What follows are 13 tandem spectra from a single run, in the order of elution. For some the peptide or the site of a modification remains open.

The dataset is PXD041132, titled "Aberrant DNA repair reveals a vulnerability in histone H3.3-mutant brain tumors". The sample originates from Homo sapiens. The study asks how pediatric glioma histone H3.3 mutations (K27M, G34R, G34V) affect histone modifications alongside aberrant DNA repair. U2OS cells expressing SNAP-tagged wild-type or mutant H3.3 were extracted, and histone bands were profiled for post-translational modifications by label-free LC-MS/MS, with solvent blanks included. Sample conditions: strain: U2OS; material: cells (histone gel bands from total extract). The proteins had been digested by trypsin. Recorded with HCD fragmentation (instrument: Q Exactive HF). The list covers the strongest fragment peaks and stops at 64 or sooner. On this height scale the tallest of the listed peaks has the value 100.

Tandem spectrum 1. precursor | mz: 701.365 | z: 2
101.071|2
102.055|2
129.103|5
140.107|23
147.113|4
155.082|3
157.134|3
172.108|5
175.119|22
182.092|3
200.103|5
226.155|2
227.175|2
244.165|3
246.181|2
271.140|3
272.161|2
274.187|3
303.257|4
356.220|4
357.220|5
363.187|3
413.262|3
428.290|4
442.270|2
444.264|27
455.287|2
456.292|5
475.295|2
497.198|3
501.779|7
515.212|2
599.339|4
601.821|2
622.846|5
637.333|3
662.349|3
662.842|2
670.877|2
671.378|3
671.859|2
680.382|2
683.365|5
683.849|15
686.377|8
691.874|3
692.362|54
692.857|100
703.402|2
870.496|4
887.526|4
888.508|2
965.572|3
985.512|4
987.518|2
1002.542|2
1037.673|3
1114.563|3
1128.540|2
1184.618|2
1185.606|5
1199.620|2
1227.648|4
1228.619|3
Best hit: QAAEDK[Propionyl]SWRVR - fairly confident
Peak assignments: a1 (101.071); imm(E) (102.055); a2 (172.108); y1 (175.119); b2-H2O (182.092); b2 (200.103); internal-K[Propionyl]S-CO (244.165); b3 (271.140); internal-K[Propionyl]S (272.161); y2 (274.187); y3-NH3 (413.262); y6++ (444.264); b5-H2O (497.198); y7++ (501.779); b5 (515.212); y4-NH3 (599.339); y9++ (601.821); y10++ (637.333); y5-NH3 (686.377); prec-H2O++ (692.362); prec-NH3++ (692.857); y5 (703.402); y6-NH3 (870.496); y6 (887.526); y7-NH3 (985.512); y7 (1002.542); y8-NH3 (1114.563); b9 (1128.540); y9-H2O (1184.618); y9-NH3 (1185.606)

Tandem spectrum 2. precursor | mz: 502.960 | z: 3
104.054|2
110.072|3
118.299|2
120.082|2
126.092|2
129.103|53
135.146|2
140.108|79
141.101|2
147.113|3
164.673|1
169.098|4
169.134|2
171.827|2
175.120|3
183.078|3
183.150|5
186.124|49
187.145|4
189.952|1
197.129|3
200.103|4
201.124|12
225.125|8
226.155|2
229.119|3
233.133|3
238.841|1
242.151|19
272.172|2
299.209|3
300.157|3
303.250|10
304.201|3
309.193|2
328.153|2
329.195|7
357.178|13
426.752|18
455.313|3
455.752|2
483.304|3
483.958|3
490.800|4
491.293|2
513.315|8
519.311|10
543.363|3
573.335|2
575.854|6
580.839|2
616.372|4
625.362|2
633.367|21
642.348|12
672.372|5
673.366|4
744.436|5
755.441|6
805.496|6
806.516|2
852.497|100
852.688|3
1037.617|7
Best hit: GK[Propionyl]DIGKPIEK[Propionyl]GPR - fairly confident
Peak assignments: y1 (175.120); internal-GK (186.124); internal-DI-CO (201.124); b2-NH3 (225.125); internal-KP (226.155); internal-DI (229.119); b2 (242.151); y2 (272.172); internal-IGK (299.209); internal-K[Propionyl]D (300.157); y3 (329.195); b3 (357.178); y7++ (426.752); y8++ (490.800); y4 (513.315); y9++ (519.311); y10++ (575.854); b10-H2O++ (580.839); y11++ (633.367); y6 (755.441); y7 (852.497); y9 (1037.617)

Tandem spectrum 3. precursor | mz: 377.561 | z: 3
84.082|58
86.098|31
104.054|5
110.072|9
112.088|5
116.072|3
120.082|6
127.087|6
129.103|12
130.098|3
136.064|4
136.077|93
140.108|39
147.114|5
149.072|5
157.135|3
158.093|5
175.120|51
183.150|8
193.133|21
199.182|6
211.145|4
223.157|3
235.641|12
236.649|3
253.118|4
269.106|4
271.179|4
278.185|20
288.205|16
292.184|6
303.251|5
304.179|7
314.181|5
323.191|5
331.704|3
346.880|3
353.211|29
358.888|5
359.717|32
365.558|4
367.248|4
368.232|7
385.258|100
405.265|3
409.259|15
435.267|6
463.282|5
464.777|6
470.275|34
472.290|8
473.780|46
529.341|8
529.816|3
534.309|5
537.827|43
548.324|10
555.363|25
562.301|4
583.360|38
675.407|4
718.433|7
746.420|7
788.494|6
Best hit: K[Propionyl]ERLYPLR - leaning; or [Propionyl]-KERLYPLR - doubtful
Positional isomers that this scan does not fully resolve.
Peak assignments (best match): imm(L/I) (86.098); imm(R-NH3) (112.088); imm(Y) (136.077); a1 (157.135); y1-NH3 (158.093); y1 (175.120); internal-PL-CO (183.150); y3++ (193.133); internal-PL (211.145); b3++ (235.641); y2-NH3 (271.179); y2 (288.205); b4++ (292.184); y3-H2O (367.248); y3-NH3 (368.232); y3 (385.258); y6++ (409.259); y7-H2O++ (464.777); b3 (470.275); y7++ (473.780); y4 (548.324); a4 (555.363); internal-ERLY (562.301); b4 (583.360); a5 (718.433); b5 (746.420)

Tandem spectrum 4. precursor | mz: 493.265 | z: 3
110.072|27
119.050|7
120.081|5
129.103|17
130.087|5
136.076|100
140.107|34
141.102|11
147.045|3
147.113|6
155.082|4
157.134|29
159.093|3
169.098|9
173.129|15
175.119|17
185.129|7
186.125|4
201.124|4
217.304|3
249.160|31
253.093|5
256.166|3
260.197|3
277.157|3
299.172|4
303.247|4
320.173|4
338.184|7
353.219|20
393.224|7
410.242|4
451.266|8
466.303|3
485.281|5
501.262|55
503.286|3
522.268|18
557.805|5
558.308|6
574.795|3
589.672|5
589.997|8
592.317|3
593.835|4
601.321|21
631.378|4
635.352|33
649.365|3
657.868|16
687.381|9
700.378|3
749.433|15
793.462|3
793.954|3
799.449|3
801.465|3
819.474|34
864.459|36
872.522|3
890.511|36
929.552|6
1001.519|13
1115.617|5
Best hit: YLSLHDNK[Propionyl]YIR - fairly confident
Peak assignments: imm(H) (110.072); imm(Y) (136.076); internal-LS-CO (173.129); y1 (175.119); internal-LS (201.124); a2 (249.160); internal-HD (253.093); b2 (277.157); internal-NK[Propionyl] (299.172); internal-SLH-H2O (320.173); internal-SLH (338.184); y3 (451.266); y7++ (501.262); y8++ (557.805); y8++ iso1 (558.308); y9-H2O++ (592.317); y9++ (601.321); y10++ (657.868); y5 (749.433); y6 (864.459); y7 (1001.519)

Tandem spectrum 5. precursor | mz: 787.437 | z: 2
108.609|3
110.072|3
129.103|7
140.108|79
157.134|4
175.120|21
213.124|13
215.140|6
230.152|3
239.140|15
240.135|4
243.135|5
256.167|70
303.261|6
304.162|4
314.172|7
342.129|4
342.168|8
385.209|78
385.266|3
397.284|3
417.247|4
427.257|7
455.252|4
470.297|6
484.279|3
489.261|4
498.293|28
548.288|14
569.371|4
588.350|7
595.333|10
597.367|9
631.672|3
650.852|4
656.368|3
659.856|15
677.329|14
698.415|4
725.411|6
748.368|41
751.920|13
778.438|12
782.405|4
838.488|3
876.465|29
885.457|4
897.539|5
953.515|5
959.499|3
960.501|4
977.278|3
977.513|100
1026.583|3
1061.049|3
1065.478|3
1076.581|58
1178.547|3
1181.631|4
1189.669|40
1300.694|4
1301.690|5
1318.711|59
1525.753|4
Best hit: AK[Propionyl]ELVTKAEMLER - fairly confident
Peak assignments: y1 (175.120); internal-EL-CO (215.140); internal-TK (230.152); b2-NH3 (239.140); internal-EL (243.135); b2 (256.167); y2 (304.162); internal-K[Propionyl]E (314.172); b3 (385.209); y3 (417.247); internal-K[Propionyl]EL (427.257); a4 (470.297); y8++ (489.261); b4 (498.293); y4 (548.288); a5 (569.371); y10++ (595.333); b5 (597.367); y11-H2O++ (650.852); y11++ (659.856); y5 (677.329); b6 (698.415); y6 (748.368); y12++ (751.920); prec-H2O++ (778.438); y7 (876.465); b8 (897.539); y8-H2O (959.499); y8-H2O iso1 (960.501); y8 (977.513); b9 (1026.583); y9 (1076.581); y10 (1189.669); y11-H2O (1300.694); y11-NH3 (1301.690); y11 (1318.711)

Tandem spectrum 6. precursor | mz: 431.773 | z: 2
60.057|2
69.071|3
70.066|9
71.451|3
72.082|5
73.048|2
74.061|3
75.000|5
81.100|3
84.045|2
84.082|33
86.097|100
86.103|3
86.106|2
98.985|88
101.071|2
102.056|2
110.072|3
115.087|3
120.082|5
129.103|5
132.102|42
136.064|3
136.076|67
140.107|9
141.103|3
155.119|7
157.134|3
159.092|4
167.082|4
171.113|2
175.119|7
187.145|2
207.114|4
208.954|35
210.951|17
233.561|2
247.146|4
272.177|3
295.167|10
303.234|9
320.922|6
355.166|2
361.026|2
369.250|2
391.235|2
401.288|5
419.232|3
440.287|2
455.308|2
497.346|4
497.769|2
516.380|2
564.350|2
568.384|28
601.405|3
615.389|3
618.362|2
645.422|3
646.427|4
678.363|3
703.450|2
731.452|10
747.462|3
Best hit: KK[Propionyl]LAAYI - leaning; or K[Propionyl]KLAAYI - doubtful
Positional isomers that this scan does not fully resolve.
Peak assignments (best match): imm(K-NH3) (84.082); imm(L/I) (86.097); y1 (132.102); imm(Y) (136.076); y2 (295.167); internal-K[Propionyl]LA (369.250); y4-H2O (419.232); internal-K[Propionyl]LAA (440.287); b4 (497.346); b5 (568.384); a6 (703.450); b6 (731.452)

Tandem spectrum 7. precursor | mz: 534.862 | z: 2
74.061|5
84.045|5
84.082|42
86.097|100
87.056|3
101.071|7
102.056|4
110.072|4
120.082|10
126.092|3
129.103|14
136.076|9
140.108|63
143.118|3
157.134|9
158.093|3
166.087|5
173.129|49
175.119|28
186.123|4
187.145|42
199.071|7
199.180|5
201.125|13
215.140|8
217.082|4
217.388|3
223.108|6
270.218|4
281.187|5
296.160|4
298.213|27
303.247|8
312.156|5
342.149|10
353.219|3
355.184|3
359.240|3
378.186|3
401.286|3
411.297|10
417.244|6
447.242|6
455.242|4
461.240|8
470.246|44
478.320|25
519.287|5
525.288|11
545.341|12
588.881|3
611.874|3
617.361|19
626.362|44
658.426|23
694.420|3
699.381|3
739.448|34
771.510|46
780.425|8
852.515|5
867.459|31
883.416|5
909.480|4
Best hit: LK[Propionyl]LLKLER - fairly confident
Peak assignments: imm(E-H2O) (84.045); imm(K-NH3) (84.082); imm(L/I) (86.097); imm(E) (102.056); y1-NH3 (158.093); y1 (175.119); a2 (270.218); b2-NH3 (281.187); b2 (298.213); b3 (411.297); y3 (417.244); y7++ (478.320); y4 (545.341); y5 (658.426); y6 (771.510)

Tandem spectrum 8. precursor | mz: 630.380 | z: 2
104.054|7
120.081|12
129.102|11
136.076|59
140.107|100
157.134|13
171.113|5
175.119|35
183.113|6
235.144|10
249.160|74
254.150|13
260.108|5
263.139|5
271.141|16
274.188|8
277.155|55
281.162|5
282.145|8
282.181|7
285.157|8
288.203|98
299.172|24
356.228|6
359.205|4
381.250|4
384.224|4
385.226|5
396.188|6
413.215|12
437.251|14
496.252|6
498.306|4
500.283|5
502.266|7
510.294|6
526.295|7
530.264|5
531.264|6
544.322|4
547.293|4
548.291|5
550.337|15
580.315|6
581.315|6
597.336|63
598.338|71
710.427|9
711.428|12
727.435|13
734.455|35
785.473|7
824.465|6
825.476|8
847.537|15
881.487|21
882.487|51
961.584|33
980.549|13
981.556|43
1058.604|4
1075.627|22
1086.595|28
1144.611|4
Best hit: K[Propionyl]NNIK[Propionyl]LYVR - fairly confident; or [Propionyl]-KNNIK[Propionyl]LYVR - doubtful
Positional isomers that this scan does not fully resolve.
Peak assignments (best match): imm(Y) (136.076); a1 (157.134); y1 (175.119); y2 (274.188); b2-H2O (281.162); b2-NH3 (282.145); b2 (299.172); b3-NH3 (396.188); b3 (413.215); y3 (437.251); a4 (498.306); b4 (526.295); y4 (550.337); b5 (710.427); y5 (734.455); y6 (847.537); y7 (961.584); y8-NH3 (1058.604); y8 (1075.627)

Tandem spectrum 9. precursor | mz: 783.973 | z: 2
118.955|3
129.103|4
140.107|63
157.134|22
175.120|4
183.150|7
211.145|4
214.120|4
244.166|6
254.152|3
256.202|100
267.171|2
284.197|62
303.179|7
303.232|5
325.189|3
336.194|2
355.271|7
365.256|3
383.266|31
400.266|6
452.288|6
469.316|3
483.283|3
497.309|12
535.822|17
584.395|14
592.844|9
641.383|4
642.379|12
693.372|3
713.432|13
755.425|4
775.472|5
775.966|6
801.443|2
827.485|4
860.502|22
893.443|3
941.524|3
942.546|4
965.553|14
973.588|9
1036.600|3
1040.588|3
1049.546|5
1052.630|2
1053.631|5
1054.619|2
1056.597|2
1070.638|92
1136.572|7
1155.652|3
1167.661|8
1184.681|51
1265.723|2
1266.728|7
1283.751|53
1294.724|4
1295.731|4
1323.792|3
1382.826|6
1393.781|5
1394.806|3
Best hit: K[Propionyl]VVNPLFEK[Propionyl]RPK - fairly confident
Peak assignments: y1-H2O (129.103); a1 (157.134); internal-PL-CO (183.150); internal-PL (211.145); internal-VN (214.120); y2 (244.166); a2 (256.202); b2-NH3 (267.171); b2 (284.197); internal-NPL (325.189); a3 (355.271); b3-H2O (365.256); b3 (383.266); y3 (400.266); a4 (469.316); b8-H2O++ (483.283); b4 (497.309); y8++ (535.822); y4 (584.395); y9++ (592.844); y10++ (642.379); y5 (713.432); internal-PLFEK[Propionyl]R (827.485); y6 (860.502); b8-H2O (965.553); y7 (973.588); y8-H2O (1052.630); y8 (1070.638); y9 (1184.681); y10-NH3 (1266.728); y10 (1283.751); b10 (1323.792); y11 (1382.826)

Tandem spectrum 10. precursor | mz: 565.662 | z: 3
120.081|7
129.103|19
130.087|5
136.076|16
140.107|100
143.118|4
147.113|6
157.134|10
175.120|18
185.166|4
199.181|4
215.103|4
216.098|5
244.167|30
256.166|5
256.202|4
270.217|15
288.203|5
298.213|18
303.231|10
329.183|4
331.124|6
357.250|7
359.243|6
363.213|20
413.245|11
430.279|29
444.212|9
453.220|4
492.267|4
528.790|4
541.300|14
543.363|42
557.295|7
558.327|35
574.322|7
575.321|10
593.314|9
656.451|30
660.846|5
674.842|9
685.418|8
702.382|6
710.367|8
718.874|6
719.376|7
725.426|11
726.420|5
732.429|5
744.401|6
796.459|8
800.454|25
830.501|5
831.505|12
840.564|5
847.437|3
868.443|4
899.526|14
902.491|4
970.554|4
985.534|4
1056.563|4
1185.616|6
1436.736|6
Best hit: K[Propionyl]IDQK[Propionyl]AVDSQILPK - fairly confident
Peak assignments: y1-H2O (129.103); y1-NH3 (130.087); y1 (147.113); a1 (157.134); y2 (244.167); a2 (270.217); b2 (298.213); internal-SQI (329.183); internal-DSQ (331.124); y3 (357.250); b5++ (363.213); b3 (413.245); internal-DSQI (444.212); b4 (541.300); y6 (685.418); b5 (725.426); b12++ (726.420); b6 (796.459); y7 (800.454); y8 (899.526); y9 (970.554)

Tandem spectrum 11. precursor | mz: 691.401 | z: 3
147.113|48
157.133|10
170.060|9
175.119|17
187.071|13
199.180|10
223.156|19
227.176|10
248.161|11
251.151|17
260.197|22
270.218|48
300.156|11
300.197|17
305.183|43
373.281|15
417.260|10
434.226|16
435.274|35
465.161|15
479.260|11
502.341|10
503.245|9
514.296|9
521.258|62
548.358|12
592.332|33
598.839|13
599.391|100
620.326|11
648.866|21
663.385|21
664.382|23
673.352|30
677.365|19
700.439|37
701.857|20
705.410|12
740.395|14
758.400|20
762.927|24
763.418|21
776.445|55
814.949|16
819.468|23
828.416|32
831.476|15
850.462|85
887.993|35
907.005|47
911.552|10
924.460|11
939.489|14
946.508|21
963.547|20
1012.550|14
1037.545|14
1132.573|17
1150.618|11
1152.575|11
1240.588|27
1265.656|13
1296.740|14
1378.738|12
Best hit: K[Propionyl]IHIDLPNEQARLDILK - fairly confident
Peak assignments: y1 (147.113); a1 (157.133); y2 (260.197); a2 (270.218); y3 (373.281); b3-H2O (417.260); b3 (435.274); internal-IHID (479.260); b4 (548.358); y15+++ (592.332); y11++ (648.866); b5 (663.385); y12++ (705.410); y13++ (762.927); y14++ (819.468); b14++ (850.462); y15++ (887.993); b15++ (907.005); b16++ (963.547); y11 (1296.740)

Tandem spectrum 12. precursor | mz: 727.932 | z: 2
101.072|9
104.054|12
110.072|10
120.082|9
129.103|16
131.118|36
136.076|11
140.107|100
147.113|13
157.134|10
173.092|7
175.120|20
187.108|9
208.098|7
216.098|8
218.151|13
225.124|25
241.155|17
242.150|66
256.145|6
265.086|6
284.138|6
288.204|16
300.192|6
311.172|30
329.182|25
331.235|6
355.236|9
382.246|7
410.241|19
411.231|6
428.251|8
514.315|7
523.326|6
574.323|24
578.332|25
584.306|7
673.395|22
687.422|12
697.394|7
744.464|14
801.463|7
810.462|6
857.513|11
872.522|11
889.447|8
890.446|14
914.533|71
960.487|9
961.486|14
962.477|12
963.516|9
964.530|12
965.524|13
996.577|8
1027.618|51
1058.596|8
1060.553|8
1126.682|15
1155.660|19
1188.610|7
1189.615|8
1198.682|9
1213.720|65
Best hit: LQSVLGK[Propionyl]VNEIAK - fairly confident
Peak assignments: imm(Q) (101.072); y1-H2O (129.103); y1 (147.113); internal-SV (187.108); internal-QS (216.098); y2 (218.151); b2-NH3 (225.124); b2 (242.150); internal-SVL (300.192); b3-H2O (311.172); b3 (329.182); y3 (331.235); internal-LGK[Propionyl] (355.236); b4-H2O (410.241); b4 (428.251); y9++ (514.315); b5-H2O (523.326); y5 (574.323); y6 (673.395); y7 (857.513); y8 (914.533); y9 (1027.618); y10 (1126.682); y11 (1213.720)

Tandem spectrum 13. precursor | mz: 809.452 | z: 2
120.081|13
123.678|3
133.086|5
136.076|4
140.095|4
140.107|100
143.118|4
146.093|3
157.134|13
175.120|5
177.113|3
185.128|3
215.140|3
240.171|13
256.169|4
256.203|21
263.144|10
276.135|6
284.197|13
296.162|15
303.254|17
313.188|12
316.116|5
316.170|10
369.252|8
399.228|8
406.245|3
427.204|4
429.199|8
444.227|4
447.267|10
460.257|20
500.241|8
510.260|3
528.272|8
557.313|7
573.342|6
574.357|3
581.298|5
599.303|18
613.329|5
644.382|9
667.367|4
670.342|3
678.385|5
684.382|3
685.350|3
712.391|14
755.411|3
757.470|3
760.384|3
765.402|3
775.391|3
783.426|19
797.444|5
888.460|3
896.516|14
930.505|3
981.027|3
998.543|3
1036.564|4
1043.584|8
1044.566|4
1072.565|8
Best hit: K[Propionyl]VDEAIALFQK[Propionyl]ML - tentative; or [Propionyl]-KVDEAIALFQK[Propionyl]ML - doubtful
Positional isomers that this scan does not fully resolve.
Peak assignments (best match): imm(F) (120.081); a1 (157.134); internal-AIA (256.169); a2 (256.203); y2 (263.144); b2 (284.197); internal-DEA (316.116); internal-AIAL (369.252); b3 (399.228); internal-DEAI (429.199); internal-QK[Propionyl]M (444.227); y3 (447.267); internal-FQK[Propionyl] (460.257); b4-H2O (510.260); b4 (528.272); y4-H2O (557.313); internal-LFQK[Propionyl] (573.342); b5-H2O (581.298); b5 (599.303); b11++ (678.385); b6 (712.391); b7 (783.426); b8 (896.516); b9 (1043.584)